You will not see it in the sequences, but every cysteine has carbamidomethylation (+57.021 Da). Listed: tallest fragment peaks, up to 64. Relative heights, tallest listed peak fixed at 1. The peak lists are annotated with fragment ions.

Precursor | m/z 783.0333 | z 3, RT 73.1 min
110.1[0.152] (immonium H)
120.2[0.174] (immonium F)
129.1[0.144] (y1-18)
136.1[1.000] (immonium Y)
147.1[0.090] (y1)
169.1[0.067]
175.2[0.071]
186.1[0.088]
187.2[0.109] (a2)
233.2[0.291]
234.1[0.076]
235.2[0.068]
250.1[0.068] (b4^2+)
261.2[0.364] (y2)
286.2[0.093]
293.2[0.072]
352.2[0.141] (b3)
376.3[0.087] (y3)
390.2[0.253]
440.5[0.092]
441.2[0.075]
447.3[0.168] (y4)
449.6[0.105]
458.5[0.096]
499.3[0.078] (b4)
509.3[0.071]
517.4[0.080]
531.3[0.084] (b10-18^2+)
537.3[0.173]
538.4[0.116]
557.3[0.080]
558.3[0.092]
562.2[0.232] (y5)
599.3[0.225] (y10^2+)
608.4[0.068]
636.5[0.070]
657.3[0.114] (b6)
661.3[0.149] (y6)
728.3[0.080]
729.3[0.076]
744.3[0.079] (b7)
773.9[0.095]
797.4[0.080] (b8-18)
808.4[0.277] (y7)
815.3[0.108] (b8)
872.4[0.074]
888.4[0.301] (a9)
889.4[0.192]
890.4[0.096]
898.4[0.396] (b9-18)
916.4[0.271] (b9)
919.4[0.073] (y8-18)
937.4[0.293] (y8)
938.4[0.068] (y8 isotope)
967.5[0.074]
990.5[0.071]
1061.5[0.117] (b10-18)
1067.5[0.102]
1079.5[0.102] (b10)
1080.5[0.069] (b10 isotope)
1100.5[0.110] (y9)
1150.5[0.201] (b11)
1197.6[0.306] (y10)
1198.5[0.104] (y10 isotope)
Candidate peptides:
* TLHFGTSATYAPYEFVDADNK, probability 99%
Mods: none; Molecular formula: C107H151N25O35; Monoisotopic mass: 2346.0804 Da; Error: -1.0 ppm; Explained intensity: 67%; Backbone bonds with an ion: 17 of 20; Observed mass: 2346.078 Da

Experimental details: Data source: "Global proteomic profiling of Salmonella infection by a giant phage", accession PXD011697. Peptides were produced with trypsin as the protease. The data come from Orbitrap Fusion Lumos. Expect fragment mass errors of up to 0.5 m/z.